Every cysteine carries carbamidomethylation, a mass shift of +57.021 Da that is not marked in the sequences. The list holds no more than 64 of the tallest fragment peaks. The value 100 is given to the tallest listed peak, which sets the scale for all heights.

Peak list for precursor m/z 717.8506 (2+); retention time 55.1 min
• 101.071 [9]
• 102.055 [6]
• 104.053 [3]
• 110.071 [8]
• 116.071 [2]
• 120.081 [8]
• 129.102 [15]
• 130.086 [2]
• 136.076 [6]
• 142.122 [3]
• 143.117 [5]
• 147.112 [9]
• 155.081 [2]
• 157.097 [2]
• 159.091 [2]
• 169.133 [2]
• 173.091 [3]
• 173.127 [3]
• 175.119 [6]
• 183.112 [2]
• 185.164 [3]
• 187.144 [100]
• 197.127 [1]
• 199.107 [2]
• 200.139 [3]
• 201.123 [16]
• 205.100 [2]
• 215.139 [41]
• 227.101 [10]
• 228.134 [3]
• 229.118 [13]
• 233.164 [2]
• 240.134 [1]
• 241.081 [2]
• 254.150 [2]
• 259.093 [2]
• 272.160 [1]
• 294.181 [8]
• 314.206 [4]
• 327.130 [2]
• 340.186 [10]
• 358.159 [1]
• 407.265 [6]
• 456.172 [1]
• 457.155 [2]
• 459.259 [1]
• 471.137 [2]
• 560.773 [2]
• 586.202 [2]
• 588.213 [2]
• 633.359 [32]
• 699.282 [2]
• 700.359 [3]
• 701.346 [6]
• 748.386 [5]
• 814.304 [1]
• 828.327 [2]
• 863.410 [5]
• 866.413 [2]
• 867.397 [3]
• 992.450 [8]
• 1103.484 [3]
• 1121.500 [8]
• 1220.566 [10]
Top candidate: TIVEEDDPELFK
Estimated probability: 0.99
Close rivals: none found
PTMs: none
Elemental formula: C64H99N13O24
Calculated mass: 1433.6926 Da
Precursor mass error: -4.1 ppm
Intensity explained: 76%
Cleavages seen: 9 of 11
Protein match: DnaJ homolog subfamily C member 8 (DNAJC8, O75937)
Protein's organism: Homo sapiens
Residues the ladder does not order: T1-I2, P8-E9
Fragment matches:
y1 147.112
y2 294.181
y3 407.265
y5 633.359
y6 748.386
y7 863.410
y8 992.450
y9 1121.500
y10 1220.566
b2 215.139
b3 314.206
y1-H2O 129.102
y1-NH3 130.086
y9-H2O 1103.484
b2-H2O 197.127
a2 187.144
internal-PE-CO 199.107
internal-VE-CO 201.123
internal-PE 227.101
internal-VE 229.118
internal-EE-H2O 241.081
internal-EE 259.093
internal-PEL 340.186
internal-VEE 358.159
internal-EDDP 457.155
E immonium 102.055
F immonium 120.081

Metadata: Organism(s): Homo sapiens. Fragmented using HCD.